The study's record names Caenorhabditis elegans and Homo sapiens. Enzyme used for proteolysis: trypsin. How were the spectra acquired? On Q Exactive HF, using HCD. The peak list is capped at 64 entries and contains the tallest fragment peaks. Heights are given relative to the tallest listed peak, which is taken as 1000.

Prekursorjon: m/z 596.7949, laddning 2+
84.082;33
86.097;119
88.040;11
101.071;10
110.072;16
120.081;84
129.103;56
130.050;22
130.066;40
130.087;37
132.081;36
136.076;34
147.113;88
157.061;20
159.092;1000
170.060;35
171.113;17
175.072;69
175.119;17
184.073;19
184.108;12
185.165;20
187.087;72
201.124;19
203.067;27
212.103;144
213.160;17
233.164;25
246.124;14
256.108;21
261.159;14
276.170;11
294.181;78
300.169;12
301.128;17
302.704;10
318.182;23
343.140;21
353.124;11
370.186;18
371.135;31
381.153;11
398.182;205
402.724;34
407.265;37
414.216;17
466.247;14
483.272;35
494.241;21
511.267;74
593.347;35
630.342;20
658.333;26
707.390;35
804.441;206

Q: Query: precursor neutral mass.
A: That works out to 1191.575 Da: (m/z − 1.00728) × 2.

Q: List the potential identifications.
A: DSWPNWLFK
Certainty: secure

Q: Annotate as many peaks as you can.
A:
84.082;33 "imm K-NH3"
86.097;119 "imm L/I"
88.040;11 "a1+"
101.071;10 "unassigned"
110.072;16 "unassigned"
120.081;84 "imm F"
129.103;56 "y1-H2O+"
130.050;22 "unassigned"
130.066;40 "unassigned"
130.087;37 "y1-NH3+"
132.081;36 "unassigned"
136.076;34 "unassigned"
147.113;88 "y1+"
157.061;20 "unassigned"
159.092;1000 "imm W"
170.060;35 "unassigned"
171.113;17 "unassigned"
175.072;69 "a2+"
175.119;17 "unassigned"
184.073;19 "unassigned"
184.108;12 "int(PN-CO)"
185.165;20 "unassigned"
187.087;72 "unassigned"
201.124;19 "unassigned"
203.067;27 "b2+"
212.103;144 "int(PN)"
213.160;17 "unassigned"
233.164;25 "int(LF-CO)"
246.124;14 "unassigned"
256.108;21 "unassigned"
261.159;14 "int(LF)"
276.170;11 "y2-H2O+"
294.181;78 "y2+"
300.169;12 "int(WL)"
301.128;17 "int(NW)"
302.704;10 "unassigned"
318.182;23 "unassigned"
343.140;21 "unassigned"
353.124;11 "unassigned"
370.186;18 "unassigned"
371.135;31 "b3-H2O+"
381.153;11 "unassigned"
398.182;205 "int(WPN)"
402.724;34 "y6++"
407.265;37 "y3+"
414.216;17 "int(NWL)"
466.247;14 "unassigned"
483.272;35 "unassigned"
494.241;21 "unassigned"
511.267;74 "int(PNWL)"
593.347;35 "y4+"
630.342;20 "unassigned"
658.333;26 "int(PNWLF)"
707.390;35 "y5+"
804.441;206 "y6+"